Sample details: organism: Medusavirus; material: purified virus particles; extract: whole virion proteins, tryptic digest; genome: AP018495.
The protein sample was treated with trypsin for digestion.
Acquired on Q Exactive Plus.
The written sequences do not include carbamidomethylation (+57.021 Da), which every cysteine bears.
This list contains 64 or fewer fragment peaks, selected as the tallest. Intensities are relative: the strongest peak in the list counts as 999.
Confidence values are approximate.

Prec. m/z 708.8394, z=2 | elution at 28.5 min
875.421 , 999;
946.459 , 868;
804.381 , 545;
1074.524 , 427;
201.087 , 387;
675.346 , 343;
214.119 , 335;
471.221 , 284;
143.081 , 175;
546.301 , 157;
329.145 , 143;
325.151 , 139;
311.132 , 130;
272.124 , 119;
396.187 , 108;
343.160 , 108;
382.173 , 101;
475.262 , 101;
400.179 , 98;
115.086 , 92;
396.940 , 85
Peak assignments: 875.42 = y8, 946.46 = y9, 804.38 = y7, 1074.52 = y10, 201.09 = AE internal, 675.35 = y6, 214.12 = b3, 471.22 = b5, 143.08 = b2, 546.30 = y5, 329.15 = AEQ internal, 325.15 = b4-H2O, 311.13 = AEQ-H2O internal, 272.12 = AAE internal, 343.16 = b4, 475.26 = y4, 115.09 = a2
Proposed sequence: AAAEQAAEEATQAR (confidence 0.99)
Modified residues: none; Measured neutral mass: 1415.664 Da; Stretches of unproven order: T11-R14